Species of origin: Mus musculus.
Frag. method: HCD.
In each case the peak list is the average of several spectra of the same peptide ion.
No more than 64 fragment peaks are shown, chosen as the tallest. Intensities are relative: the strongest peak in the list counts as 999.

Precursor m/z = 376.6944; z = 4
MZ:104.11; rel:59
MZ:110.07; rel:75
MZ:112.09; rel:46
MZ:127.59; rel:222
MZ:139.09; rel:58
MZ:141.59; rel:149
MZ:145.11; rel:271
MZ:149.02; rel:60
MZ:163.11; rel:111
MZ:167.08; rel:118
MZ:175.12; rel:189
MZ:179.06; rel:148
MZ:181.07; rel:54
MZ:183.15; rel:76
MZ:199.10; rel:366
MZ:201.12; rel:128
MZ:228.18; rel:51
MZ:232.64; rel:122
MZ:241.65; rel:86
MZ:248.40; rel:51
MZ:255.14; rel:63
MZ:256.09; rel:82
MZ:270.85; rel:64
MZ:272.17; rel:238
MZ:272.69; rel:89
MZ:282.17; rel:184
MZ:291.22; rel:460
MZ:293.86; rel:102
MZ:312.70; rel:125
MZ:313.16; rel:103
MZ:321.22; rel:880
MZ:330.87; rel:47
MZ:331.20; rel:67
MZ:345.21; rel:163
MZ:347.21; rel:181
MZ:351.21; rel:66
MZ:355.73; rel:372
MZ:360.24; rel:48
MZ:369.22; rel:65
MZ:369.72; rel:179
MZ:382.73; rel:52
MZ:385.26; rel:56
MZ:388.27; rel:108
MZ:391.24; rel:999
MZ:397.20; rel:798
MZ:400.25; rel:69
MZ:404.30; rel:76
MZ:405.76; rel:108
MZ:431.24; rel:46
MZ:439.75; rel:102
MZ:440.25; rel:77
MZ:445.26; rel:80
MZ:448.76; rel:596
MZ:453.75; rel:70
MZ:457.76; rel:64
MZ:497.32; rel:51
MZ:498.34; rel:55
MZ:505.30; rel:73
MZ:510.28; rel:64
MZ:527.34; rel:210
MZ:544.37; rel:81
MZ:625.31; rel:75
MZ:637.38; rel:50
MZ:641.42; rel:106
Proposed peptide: (+144.10)-HDLDAS(+79.97)PPRK(+144.10) - 99%
Modified residues: an iTRAQ 4-plex tag on the N-terminus, phosphorylation on S6 and an iTRAQ 4-plex tag on K10
Formula: C56[13C]6H103N18[15N]2O21P
Bond coverage: 7 of 9
Source protein: BUD13 homolog (Bud13, Q8R149)
Protein's organism: Mus musculus
Peak labels:
  110.07 H immonium
  112.09 R-NH3 immonium
  141.59 b1^2
  145.11 cleaved tag
  199.10 b2^2
  272.69 y3^2
  282.17 b1
  291.22 y1
  312.70 y4-NH3^2
  313.16 b4^2
  321.22 y4^2
  351.21 int. PPR
  355.73 y5-H3PO4^2
  391.24 y6-H3PO4^2
  397.20 b2
  448.76 y7-H3PO4^2
  505.30 y8-H3PO4^2
  510.28 b3
  527.34 y3-NH3
  544.37 y3
  625.31 b4
  641.42 y4